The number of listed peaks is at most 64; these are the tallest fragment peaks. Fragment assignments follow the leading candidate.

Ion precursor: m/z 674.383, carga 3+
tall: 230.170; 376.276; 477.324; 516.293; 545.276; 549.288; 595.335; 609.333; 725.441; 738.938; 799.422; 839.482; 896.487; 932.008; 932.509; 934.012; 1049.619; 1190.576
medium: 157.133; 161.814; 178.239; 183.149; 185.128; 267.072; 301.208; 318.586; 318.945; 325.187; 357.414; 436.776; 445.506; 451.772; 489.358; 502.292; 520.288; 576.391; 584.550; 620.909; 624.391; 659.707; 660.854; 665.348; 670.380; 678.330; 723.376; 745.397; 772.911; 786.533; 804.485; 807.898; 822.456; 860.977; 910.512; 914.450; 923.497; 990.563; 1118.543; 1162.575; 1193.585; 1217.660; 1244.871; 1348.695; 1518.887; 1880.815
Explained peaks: 376.276 -> y_1 +K[TMT6plex]; 477.324 -> y_2 +T; 576.391 -> y_3 +V; 804.485 -> y_5 +MP; 990.563 -> y_6 +W; 738.938 -> y_8++ +K[TMT6plex]E; 860.977 -> y_10++ +ED; 301.208 -> b_1 +[TMT6plex]-A; 545.276 -> b_3 +ED; 451.772 -> b_4++ +K[TMT6plex]; 516.293 -> b_5++ +E; 1217.660 -> b_6 +W; 609.333 -> b_6++; 1348.695 -> b_7 +M; 723.376 -> b_8++ +P; 772.911 -> b_9++ +V; 230.170 -> intact tag
Best candidate: [TMT6plex]-AEDK[TMT6plex]EWMPVTK[TMT6plex]
P(correct): 99%
Close rivals: none
Formula: C83[13C]12H152N17[15N]3O25S
Calculated mass: 2020.1272 Da
Share of listed intensity explained: 36%
Taxon: Felis catus
Observed mass: 2020.127 Da

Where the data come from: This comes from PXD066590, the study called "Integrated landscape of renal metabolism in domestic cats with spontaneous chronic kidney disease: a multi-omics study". The sample was sourced from Felis catus. Sample details: material: kidney medulla. Proteins were subjected to digestion with trypsin. Instrument used: Orbitrap Fusion Lumos.